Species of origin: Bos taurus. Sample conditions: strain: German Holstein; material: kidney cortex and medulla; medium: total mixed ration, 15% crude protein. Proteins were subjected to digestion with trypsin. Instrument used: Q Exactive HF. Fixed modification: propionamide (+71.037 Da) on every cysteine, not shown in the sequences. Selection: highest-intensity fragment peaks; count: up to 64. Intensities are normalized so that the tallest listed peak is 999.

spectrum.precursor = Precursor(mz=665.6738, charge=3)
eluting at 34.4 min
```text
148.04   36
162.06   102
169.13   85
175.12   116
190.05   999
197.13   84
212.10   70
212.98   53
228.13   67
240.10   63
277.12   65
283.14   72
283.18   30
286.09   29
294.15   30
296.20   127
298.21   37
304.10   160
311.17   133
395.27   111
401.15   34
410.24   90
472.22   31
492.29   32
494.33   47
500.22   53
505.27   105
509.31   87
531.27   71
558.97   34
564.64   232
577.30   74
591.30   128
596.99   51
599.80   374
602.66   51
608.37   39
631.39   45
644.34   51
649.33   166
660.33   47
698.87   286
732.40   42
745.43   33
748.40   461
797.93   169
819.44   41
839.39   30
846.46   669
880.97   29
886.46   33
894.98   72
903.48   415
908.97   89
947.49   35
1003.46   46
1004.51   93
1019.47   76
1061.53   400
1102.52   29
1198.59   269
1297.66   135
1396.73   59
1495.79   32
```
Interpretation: (+42.01)-M(+15.99)NPVVVVHGGGASNISKDR - 99%
Modifications: acetylation on the N-terminus and oxidation on M1
Elemental formula: C83H139N27O28S
Explained intensity: 85%
Bond coverage: 14 of 18
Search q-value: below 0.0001
Protein's organism: Bos taurus
Observed mass: 1994.000 Da
Peak assignments: {"y1+": 175.12, "y4+": 505.27, "y6+": 732.40, "y7+": 819.44, "y9+": 947.49, "y10+": 1004.51, "y11+": 1061.53, "y11++": 531.27, "y12+": 1198.59, "y12++": 599.80, "y13+": 1297.66, "y13++": 649.33, "y14+": 1396.73, "y14++": 698.87, "y15+": 1495.79, "y15++": 748.40, "y16++": 797.93, "y17++": 846.46, "y17+++": 564.64, "y18++": 903.48, "y18+++": 602.66, "b1+": 190.05, "b2+": 304.10, "b3+": 401.15, "b4+": 500.22, "y18-NH3++": 894.98, "b2-CH4SO+": 240.10, "b2-H2O+": 286.09, "a1+": 162.06, "a4+": 472.22, "parent-CH4SO+++": 644.34, "internal-PV-CO": 169.13, "internal-PV": 197.13, "internal-NP": 212.10, "internal-NI": 228.13, "internal-PVV": 296.20, "internal-VVV": 298.21, "internal-NPV": 311.17, "internal-PVVV": 395.27, "internal-NPVV": 410.24, "internal-PVVVV": 494.33, "internal-PVVVVH": 631.39}